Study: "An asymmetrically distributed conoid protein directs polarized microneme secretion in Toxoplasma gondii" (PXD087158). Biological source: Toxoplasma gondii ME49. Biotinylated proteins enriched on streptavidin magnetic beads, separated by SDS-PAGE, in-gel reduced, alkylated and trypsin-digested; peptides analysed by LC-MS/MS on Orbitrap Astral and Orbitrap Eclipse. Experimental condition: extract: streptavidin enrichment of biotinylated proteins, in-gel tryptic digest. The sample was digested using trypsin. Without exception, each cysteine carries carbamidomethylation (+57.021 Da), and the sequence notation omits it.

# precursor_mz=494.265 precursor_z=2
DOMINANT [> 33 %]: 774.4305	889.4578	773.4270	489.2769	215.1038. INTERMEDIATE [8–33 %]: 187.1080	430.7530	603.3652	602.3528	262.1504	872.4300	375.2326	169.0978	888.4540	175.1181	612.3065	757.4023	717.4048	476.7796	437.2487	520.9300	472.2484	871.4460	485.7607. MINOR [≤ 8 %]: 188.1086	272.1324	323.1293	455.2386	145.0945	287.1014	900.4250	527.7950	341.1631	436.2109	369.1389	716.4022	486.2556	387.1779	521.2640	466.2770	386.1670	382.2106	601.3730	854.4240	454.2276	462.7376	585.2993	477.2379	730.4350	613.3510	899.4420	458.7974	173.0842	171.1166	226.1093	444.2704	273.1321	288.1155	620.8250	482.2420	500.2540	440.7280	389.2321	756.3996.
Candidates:
1. VDGNLNLSR (confidence 99%)
Modifications: none
Calculated mass: 986.5145 Da
Matched intensity: 32%
From protein: protein-serine/threonine phosphatase (TGME49_232340, S8F5Y7)
Protein's organism: Toxoplasma gondii
Observed mass: 986.515 Da
Order taken from the database: none
Interpreted peaks:
175.1181: y(1)
262.1504: y(2)
375.2326: y(3)
489.2769: y(4)
602.3528: y(5)
716.4022: y(6)
773.4270: y(7)
888.4540: y(8)
215.1038: b(2)
386.1670: b(4)
472.2484: y(4)-NH3
756.3996: y(7)-NH3
436.2109: y(8)-NH3++
369.1389: b(4)-NH3
187.1080: a(2)